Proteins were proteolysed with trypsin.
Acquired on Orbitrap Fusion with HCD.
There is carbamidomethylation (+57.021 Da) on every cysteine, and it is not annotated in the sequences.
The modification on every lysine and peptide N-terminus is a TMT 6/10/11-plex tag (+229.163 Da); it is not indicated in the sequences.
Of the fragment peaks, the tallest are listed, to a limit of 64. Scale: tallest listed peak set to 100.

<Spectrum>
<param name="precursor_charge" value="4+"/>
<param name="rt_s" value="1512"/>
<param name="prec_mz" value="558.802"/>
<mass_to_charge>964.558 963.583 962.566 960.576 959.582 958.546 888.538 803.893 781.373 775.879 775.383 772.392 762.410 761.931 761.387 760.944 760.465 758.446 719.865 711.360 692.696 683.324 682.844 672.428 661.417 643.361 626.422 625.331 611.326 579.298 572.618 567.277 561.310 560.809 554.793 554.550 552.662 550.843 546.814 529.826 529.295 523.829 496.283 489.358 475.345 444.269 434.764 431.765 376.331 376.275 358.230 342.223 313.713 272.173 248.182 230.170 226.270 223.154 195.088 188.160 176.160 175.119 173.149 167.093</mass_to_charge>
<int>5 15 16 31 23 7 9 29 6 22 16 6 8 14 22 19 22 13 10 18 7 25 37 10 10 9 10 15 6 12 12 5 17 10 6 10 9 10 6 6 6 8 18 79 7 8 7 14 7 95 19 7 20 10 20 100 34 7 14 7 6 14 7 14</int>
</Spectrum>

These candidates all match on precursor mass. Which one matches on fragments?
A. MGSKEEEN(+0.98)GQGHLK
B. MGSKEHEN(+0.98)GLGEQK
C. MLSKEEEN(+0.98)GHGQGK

Which one? A, MGSKEEEN(+0.98)GQGHLK. Counting the matched b and y ions gives 14 for A, 3 for B and 1 for C.

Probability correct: 99%
Fragment matches:
intact tag: 230.170
y3++: 313.713
y4++: 342.223
y1: 376.275
b4++: 431.765
y6++: 434.764
y2: 489.358
b5++: 496.283
prec-NH3++++: 554.550
b6++: 560.809
b7++: 625.331
y3: 626.422
b8++: 682.844
b9++: 711.360
b10++: 775.383
b10++ 13C: 775.879
b11++: 803.893